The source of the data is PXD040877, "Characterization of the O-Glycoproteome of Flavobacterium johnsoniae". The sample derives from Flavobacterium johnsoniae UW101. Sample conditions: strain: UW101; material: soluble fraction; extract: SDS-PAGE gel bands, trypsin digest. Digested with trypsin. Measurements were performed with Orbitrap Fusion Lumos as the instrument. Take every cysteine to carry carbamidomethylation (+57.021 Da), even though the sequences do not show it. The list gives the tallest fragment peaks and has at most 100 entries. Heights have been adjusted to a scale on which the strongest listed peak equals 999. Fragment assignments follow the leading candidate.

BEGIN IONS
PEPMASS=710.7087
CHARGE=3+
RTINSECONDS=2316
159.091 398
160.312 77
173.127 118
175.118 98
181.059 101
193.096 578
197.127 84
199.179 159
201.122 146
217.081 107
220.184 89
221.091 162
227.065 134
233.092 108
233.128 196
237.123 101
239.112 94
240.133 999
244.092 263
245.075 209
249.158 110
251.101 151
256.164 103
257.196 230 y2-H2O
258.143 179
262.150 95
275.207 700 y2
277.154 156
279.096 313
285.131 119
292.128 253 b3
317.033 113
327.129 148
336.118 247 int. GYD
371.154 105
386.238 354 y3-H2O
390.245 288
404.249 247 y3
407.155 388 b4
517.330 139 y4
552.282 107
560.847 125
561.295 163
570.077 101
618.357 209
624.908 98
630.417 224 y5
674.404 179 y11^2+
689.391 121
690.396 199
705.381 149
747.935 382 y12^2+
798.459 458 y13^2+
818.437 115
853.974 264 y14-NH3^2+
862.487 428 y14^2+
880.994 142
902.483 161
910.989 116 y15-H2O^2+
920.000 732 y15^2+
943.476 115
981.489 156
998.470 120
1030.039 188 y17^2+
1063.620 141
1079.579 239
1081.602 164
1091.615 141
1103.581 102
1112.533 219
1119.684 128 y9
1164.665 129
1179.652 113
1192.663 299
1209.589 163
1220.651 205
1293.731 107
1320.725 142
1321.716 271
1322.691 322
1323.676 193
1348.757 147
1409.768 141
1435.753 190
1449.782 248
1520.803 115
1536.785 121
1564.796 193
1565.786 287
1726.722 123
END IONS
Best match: AGYDQTFIDRVSFLIEKK
ID confidence: 0.99
Alternative assignments: nothing close
Mods: none
Error: -5.4 ppm
Explained intensity: 31%
Bond coverage: 11 of 17
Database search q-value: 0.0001
Protein: DUF4202 domain-containing protein (Fjoh_4626, A5FAZ1)
Protein positions: 103-120
Measured neutral mass: 2129.104 Da
Order not fixed by the main ion series: G2-Y3, I8-D9, R10-F13